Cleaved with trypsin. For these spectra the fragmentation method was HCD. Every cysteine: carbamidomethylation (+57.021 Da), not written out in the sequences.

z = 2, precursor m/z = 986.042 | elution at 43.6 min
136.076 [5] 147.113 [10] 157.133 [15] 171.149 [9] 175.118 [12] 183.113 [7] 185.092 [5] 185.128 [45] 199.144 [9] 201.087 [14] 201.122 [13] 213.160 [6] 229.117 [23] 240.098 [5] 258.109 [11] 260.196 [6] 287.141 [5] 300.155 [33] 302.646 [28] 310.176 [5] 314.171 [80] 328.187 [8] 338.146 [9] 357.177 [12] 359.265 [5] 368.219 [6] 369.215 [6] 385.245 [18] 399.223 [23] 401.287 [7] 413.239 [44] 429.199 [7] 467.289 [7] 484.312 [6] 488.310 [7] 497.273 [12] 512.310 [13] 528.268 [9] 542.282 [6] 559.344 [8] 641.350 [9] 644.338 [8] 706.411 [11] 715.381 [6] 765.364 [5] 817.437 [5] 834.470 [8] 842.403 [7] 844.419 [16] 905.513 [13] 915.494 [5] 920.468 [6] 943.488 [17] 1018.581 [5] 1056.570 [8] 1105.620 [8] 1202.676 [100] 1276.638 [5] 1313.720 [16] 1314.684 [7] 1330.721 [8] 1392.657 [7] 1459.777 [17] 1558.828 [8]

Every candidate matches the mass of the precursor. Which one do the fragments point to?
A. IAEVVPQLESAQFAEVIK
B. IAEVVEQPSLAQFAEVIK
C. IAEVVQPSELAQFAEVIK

Answer: B

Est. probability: 99%
Peak assignments: y(11) = 1202.676, b(3) = 314.171, b(2) = 185.128, b(4) = 413.239, internal-AEV = 300.155, internal-AEVV = 399.223, internal-EV = 229.117, a(4) = 385.245, y(13) = 1459.777, y(12)-NH3 = 1313.720, a(2) = 157.133, internal-AE = 201.087, y(8) = 905.513, internal-SL = 201.122, b(5) = 512.310, internal-VEQ = 357.177, internal-PSLAQ = 497.273, internal-EQ = 258.109, y(6) = 706.411, y(1) = 147.113, b(6) = 641.350, internal-VV = 199.144, internal-VV-CO = 171.149, internal-PSLAQF = 644.338, y(10) = 1105.620, y(12) = 1330.721, y(5) = 559.344, internal-EVV = 328.187, y(7) = 834.470, y(4) = 488.310, internal-SL-H2O = 183.113, a(5) = 484.312, internal-VI = 213.160, y(2) = 260.196, internal-PSLA = 369.215, internal-EVV-H2O = 310.176, internal-PS = 185.092, y(7)-NH3 = 817.437, y(9) = 1018.581, internal-EQ-H2O = 240.098, y(3) = 359.265